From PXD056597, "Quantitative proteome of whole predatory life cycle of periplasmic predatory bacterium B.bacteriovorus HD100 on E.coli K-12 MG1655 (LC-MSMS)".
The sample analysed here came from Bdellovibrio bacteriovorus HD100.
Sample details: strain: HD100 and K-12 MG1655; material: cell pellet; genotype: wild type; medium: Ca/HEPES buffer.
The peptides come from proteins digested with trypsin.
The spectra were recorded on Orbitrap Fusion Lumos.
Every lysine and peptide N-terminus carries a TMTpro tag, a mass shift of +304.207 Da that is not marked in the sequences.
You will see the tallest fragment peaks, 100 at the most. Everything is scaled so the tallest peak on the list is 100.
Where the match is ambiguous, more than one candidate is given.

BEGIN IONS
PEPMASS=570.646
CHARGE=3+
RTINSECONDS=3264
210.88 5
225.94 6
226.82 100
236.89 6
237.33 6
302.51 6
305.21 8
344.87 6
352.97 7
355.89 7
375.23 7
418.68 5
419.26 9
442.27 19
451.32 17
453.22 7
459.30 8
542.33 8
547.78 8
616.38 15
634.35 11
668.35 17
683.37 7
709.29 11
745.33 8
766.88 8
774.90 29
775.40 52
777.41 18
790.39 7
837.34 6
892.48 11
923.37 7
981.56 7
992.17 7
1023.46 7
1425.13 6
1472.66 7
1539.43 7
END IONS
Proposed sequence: NNERFELQLSR
How sure: probable
Modifications: only the fixed ones; Calculated monoisotopic mass: 1708.9181 Da; Backbone bonds with an ion: 4 of 10; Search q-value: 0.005; Protein: FecR protein domain-containing protein (Bd3031, Q6MIW4); Taxon: Bdellovibrio bacteriovorus
Labelled peaks: 305.21 is tag ion | 375.23 is y3 | 419.26 is b1 | 547.78 is b6++ | 616.38 is y5 | 634.35 is a3 | 668.35 is b8++ | 892.48 is y7